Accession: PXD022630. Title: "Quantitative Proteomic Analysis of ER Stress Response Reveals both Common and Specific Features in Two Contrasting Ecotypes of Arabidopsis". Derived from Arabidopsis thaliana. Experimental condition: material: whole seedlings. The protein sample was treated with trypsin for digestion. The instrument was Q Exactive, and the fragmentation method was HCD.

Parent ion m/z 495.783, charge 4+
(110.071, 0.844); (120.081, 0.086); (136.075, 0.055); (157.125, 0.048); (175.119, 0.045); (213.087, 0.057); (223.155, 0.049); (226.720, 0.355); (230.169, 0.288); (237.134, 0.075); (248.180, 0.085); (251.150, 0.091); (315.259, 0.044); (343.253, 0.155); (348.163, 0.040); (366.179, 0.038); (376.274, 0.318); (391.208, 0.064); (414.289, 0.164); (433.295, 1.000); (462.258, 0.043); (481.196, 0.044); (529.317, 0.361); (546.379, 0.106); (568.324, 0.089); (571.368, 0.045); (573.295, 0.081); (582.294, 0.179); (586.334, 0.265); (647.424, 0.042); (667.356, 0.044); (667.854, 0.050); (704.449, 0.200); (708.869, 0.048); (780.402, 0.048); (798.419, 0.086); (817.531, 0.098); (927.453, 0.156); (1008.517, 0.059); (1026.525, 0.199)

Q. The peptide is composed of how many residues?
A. Peptide length = 15 residues.

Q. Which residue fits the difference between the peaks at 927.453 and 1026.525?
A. The observed gap, 99.072, agrees with the residue mass of valine (V), 99.068.

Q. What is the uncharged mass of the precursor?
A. 1979.103 Da = 4 × (m/z − 1.00728).

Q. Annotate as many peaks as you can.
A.
376.274 y1
433.295 y2
546.379 y3
647.424 y4
704.449 y5
817.531 y6
343.253 b1
414.289 b2
529.317 b3
586.334 b4
798.419 b6
927.453 b7
1026.525 b8
582.294 b9^2+
568.324 b4-H2O
780.402 b6-H2O
1008.517 b8-H2O
573.295 b9-H2O^2+
708.869 b12-H2O^2+
315.259 a1
213.087 internal PD
223.155 internal HL-CO
237.134 internal VH
251.150 internal HL
348.163 internal EVH-H2O
366.179 internal EVH
481.196 internal DEVH
110.071 imm(H)
230.169 cleaved tag

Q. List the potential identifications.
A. [+229.1629]-IADGPDEVHLGTIGK[+229.1629] 99%

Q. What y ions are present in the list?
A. y1, y2, y3, y4, y5 and y6.

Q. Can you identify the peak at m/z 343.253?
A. The annotation at m/z 343.253 is b1, which stands for the first residue (I), charge 1+.

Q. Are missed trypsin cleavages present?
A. It has none.